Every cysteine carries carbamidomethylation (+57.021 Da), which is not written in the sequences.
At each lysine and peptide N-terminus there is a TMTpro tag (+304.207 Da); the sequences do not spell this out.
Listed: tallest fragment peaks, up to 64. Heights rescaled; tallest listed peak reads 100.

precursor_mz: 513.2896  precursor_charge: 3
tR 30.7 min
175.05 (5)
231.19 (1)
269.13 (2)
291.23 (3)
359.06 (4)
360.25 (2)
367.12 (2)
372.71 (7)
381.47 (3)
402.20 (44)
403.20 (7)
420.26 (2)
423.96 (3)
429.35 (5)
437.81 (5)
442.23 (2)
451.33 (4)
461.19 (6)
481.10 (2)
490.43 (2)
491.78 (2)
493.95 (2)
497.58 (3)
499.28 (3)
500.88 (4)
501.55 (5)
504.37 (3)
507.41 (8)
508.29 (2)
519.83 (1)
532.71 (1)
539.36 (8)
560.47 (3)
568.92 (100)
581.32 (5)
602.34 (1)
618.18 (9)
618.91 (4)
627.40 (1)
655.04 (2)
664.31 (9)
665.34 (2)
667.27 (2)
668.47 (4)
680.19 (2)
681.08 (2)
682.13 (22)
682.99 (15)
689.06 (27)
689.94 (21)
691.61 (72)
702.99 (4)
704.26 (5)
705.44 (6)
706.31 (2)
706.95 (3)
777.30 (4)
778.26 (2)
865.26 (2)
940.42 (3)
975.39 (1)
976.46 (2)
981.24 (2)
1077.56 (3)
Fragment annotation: 568.92 b6^2 | 402.20 y3 | 682.13 b8^2 | 618.18 b7^2 | 664.31 y5 | 539.36 y8^2 | 403.20 y3 isotope | 461.19 b1 | 437.81 b4^2 | 581.32 b2-NH3 | 175.05 y1 | 777.30 y6 | 1077.56 y8 | 940.42 y7 | 778.26 y6 isotope | 665.34 y5 isotope
Likeliest peptide: RHYLFDVQR
Conf.: high
Runners-up: n/a
PTMs: only the fixed ones
Formula: C64[13C]7H109N19[15N]2O17
Calculated monoisotopic mass: 1536.8486 Da
Error: -1.0 ppm
Intensity explained: 47%
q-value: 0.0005
Protein match: ATP synthase peripheral stalk subunit b, mitochondrial (Atp5pb, Q9CQQ7)
Protein positions: 163-171
Protein's organism: Mus musculus
Precursor neutral mass: 1536.847 Da
Order not fixed by the main ion series: F5-D6

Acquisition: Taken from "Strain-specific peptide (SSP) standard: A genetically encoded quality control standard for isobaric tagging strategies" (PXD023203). The sample was obtained from Mus musculus. Proteins were subjected to digestion with trypsin. MS/MS on Orbitrap Eclipse, fragmentation by CID. Fragment tolerance: 0.5 m/z.